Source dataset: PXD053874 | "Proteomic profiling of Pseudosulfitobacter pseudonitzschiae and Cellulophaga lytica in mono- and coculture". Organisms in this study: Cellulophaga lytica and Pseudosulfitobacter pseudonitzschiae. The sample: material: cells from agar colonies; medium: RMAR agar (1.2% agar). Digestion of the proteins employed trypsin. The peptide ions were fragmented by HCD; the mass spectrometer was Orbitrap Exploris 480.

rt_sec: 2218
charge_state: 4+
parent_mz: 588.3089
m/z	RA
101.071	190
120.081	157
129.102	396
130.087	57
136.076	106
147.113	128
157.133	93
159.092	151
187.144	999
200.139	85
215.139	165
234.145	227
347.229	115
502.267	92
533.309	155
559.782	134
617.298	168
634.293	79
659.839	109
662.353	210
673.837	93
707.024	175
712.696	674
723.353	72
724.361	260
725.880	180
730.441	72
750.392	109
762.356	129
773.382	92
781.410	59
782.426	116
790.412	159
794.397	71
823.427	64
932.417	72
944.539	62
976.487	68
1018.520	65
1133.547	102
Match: TLANRYEQKLDDIQEWLSK - 99%
PTMs: none | Elemental formula: C104H164N28O34 | Calculated mass: 2349.1965 Da | Mass error: +4.3 ppm | Intensity explained: 68% | Backbone bonds with an ion: 12 of 18 | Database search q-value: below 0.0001 | Species: Cellulophaga lytica | Neutral mass: 2349.206 Da | Order taken from the database: A3-Q8, K9-L10
Explained peaks: 187.144: a2, 712.696: y17³⁺, 129.102: y1-H2O, 724.361: b12²⁺, 234.145: y2, 662.353: y5, 101.071: Q immonium, 215.139: b2, 790.412: y6, 533.309: y4, 159.092: W immonium, 147.113: y1, 347.229: y3, 750.392: y18³⁺, 136.076: Y immonium, 1133.547: y9, 773.382: y6-NH3, 976.487: b8, 1018.520: y8, 130.087: y1-NH3